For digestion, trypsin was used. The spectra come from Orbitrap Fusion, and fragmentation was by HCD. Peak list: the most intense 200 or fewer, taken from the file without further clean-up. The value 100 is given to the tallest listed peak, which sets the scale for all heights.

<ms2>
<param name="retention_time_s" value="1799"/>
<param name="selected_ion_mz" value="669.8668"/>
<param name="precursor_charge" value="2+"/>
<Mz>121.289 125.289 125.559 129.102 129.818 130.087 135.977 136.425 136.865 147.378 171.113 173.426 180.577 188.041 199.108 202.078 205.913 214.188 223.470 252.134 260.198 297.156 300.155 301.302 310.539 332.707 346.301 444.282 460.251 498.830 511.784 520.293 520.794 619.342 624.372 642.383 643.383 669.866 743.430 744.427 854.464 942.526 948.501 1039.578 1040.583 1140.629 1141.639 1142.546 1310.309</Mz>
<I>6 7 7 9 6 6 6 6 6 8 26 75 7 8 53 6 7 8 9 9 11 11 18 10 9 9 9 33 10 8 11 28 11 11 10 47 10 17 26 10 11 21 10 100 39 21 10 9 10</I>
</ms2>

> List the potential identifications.
TPTPAQTPTPSLK 99%

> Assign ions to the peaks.
* 129.10 = y1-H2O+
* 130.09 = y1-NH3+
* 171.11 = a2+
* 199.11 = b2+
* 260.20 = y2+
* 297.16 = internal-PAQ
* 300.16 = b3+
* 444.28 = y4+
* 511.78 = y10-NH3++
* 520.29 = y10++
* 520.79 = y10++ iso1
* 619.34 = y12++
* 624.37 = y6-H2O+
* 642.38 = y6+
* 643.38 = y6+ iso1
* 669.87 = precursor++
* 743.43 = y7+
* 854.46 = y8-NH3+
* 942.53 = y9+
* 1039.58 = y10+
* 1040.58 = y10+ iso1
* 1140.63 = y11+
* 1141.64 = y11+ iso1

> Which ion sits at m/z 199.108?
The m/z 199.108 peak is b2+, meaning the first 2 residues (TP), charge 1+.